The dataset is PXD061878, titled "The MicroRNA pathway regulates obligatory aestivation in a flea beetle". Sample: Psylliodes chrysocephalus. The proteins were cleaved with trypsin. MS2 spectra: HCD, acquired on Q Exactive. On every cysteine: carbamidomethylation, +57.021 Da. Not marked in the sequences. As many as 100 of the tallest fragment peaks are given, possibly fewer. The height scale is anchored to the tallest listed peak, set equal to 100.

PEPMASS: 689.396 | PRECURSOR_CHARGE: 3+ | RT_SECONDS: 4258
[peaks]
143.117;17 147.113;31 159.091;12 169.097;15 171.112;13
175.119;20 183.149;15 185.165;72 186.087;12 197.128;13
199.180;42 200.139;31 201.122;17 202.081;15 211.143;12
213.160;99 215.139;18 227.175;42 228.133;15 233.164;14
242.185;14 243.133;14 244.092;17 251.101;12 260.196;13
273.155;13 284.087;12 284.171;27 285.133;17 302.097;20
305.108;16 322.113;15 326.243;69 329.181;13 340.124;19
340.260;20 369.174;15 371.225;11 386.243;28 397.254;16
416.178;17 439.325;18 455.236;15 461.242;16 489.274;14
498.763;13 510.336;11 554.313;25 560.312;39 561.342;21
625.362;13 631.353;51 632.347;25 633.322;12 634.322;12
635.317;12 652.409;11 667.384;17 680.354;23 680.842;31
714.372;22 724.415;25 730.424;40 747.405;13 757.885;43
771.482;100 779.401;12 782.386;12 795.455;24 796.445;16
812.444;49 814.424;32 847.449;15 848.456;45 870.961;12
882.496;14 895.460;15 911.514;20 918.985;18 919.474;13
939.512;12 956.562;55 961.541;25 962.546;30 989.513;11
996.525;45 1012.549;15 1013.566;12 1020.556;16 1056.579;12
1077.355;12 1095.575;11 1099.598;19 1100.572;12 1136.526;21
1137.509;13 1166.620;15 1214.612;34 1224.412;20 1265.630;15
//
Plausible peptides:
1. VLLLLSGGVDSTVCAALLHK: 99%
Mods: only the fixed ones | Molecular formula: C92H160N24O27S | Monoisotopic mass: 2065.1605 Da | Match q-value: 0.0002 | Protein: GMP synthase (glutamine-hydrolyzing) (PSYICH_LOCUS12116, A0A9P0D1R1) | Position in protein: 233-252 | Measured neutral mass: 2065.166 Da | Residues the ladder does not order: V1-L2, G7-V9
Annotation:
147.113	y1
284.171	y2
397.254	y3
510.336	y4
652.409	y6
812.444	y7
911.514	y8
1012.549	y9
1099.598	y10
1214.612	y11
714.372	y14^2
757.885	y15^2
814.424	y16^2
870.961	y17^2
213.160	b2
326.243	b3
439.325	b4
918.985	y18-17^2
185.165	a2
202.081	internal SGG
340.260	internal LLL
371.225	internal LLSG